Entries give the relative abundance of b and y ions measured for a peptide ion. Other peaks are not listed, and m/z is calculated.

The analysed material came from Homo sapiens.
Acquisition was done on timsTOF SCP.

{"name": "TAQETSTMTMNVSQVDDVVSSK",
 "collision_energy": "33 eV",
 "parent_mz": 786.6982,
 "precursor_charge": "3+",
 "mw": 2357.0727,
 "masses": [321.177, 420.245, 430.193, 488.751, 519.314, 531.241, 532.267, 634.341, 749.368, 848.436, 850.361, 951.409, 1063.527, 1082.449, 1196.492, 1276.638],
 "heights": [580, 706, 643, 667, 95, 826, 1000, 476, 429, 540, 468, 214, 604, 302, 714, 206],
 "ion": ["y3", "y4", "b4", "y9 2+", "y5", "b5", "y10 2+", "y6", "y7", "y8", "b8", "b9", "y10", "b10", "b11", "y12"]}

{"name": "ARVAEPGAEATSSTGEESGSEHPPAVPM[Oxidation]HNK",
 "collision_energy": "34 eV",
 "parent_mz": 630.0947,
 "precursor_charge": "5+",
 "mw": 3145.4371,
 "masses": [261.156, 312.677, 327.214, 341.188, 376.706, 398.215, 398.251, 441.227, 455.234, 476.746, 503.761, 527.270, 527.294, 545.250, 570.786, 624.346, 642.303, 680.327, 681.368, 708.838, 741.371, 752.354, 752.405, 812.408, 816.875, 881.448, 909.461, 909.907, 952.485, 960.431, 1006.514, 1047.463],
 "heights": [228, 268, 156, 254, 289, 220, 106, 213, 175, 163, 258, 75, 1000, 106, 110, 122, 250, 289, 211, 146, 112, 368, 321, 252, 126, 126, 156, 81, 179, 222, 98, 213],
 "ion": ["y2", "b6 2+", "b3", "b7 2+", "b8 2+", "y3", "b4", "b9 2+", "y8 2+", "b10 2+", "y9 2+", "b11 2+", "b5", "y4", "b12 2+", "b6", "y5", "y12 2+", "b7", "y13 2+", "y6", "y14 2+", "b8", "y7", "y15 2+", "b9", "y8", "y17 2+", "b10", "y18 2+", "y9", "y20 2+"]}

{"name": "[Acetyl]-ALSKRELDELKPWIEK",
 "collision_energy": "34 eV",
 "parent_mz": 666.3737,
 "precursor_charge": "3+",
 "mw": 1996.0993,
 "masses": [276.155, 389.239, 400.737, 420.751, 442.266, 478.264, 521.800, 542.785, 579.314, 599.327, 663.375, 672.372, 727.410, 778.428, 800.466, 804.941, 840.494, 842.475, 861.483, 885.991, 926.004, 942.533, 955.521, 1084.563, 1157.620, 1197.647, 1325.742],
 "heights": [487, 388, 572, 717, 59, 605, 869, 881, 625, 566, 744, 671, 756, 408, 270, 809, 375, 454, 744, 1000, 881, 546, 520, 415, 290, 283, 355],
 "ion": ["y2", "y3", "y6 2+", "b7 2+", "b4", "b8 2+", "y8 2+", "b9 2+", "y9 2+", "b10 2+", "b11 2+", "y5", "b6", "y12 2+", "y6", "b13 2+", "b7", "y13 2+", "b14 2+", "y14 2+", "b15 2+", "y15 2+", "b8", "b9", "y9", "b10", "b11"]}

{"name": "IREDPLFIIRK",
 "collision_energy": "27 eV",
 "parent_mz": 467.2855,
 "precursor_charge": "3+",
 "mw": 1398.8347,
 "masses": [416.298, 514.262, 611.315, 676.450, 724.399],
 "heights": [602, 570, 1000, 505, 677],
 "ion": ["y3", "b4", "b5", "y5", "b6"]}

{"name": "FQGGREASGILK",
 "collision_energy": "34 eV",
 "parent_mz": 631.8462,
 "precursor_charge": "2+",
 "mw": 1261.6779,
 "masses": [260.197, 373.281, 430.302, 517.334, 546.278, 717.414, 746.358, 833.390, 890.411, 987.558, 1003.496, 1116.580],
 "heights": [637, 1000, 927, 709, 814, 355, 436, 234, 564, 355, 992, 541],
 "ion": ["y2", "y3", "y4", "y5", "b5", "y7", "b7", "b8", "b9", "y10", "b10", "b11"]}

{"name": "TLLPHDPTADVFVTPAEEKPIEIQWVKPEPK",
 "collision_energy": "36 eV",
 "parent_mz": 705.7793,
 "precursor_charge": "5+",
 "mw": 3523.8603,
 "masses": [215.139, 244.166, 328.223, 425.276, 438.235, 470.261, 473.753, 506.285, 531.267, 562.335, 562.827, 580.801, 598.356, 627.348, 654.335, 677.362, 697.424, 732.417, 754.393, 774.414, 796.464, 860.985, 875.462, 883.504, 925.507, 946.499, 961.025, 967.481, 1009.552, 1011.562, 1060.075, 1061.526, 1109.609, 1124.646, 1160.595, 1507.779],
 "heights": [476, 470, 622, 362, 605, 1000, 595, 422, 681, 508, 178, 881, 400, 427, 768, 449, 914, 632, 297, 270, 481, 395, 335, 784, 670, 406, 697, 124, 816, 189, 422, 632, 281, 497, 319, 222],
 "ion": ["b2", "y2", "b3", "b4", "b8 2+", "y4", "b9 2+", "y8 2+", "b10 2+", "b5", "y9 2+", "b11 2+", "y5", "y10 2+", "b12 2+", "b6", "y6", "y12 2+", "b14 2+", "b7", "y13 2+", "y14 2+", "b8", "y7", "y15 2+", "b9", "y16 2+", "b18 2+", "y17 2+", "y8", "y18 2+", "b10", "y19 2+", "y9", "b11", "b14"]}

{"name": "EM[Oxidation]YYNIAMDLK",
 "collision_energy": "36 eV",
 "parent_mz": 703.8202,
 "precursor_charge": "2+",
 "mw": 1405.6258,
 "masses": [260.197, 277.085, 375.224, 440.149, 506.264, 577.301, 603.212, 690.385, 717.255, 804.428, 830.339, 967.492, 1130.555],
 "heights": [388, 474, 520, 619, 467, 1000, 520, 395, 460, 395, 388, 474, 382],
 "ion": ["y2", "b2", "y3", "b3", "y4", "y5", "b4", "y6", "b5", "y7", "b6", "y8", "y9"]}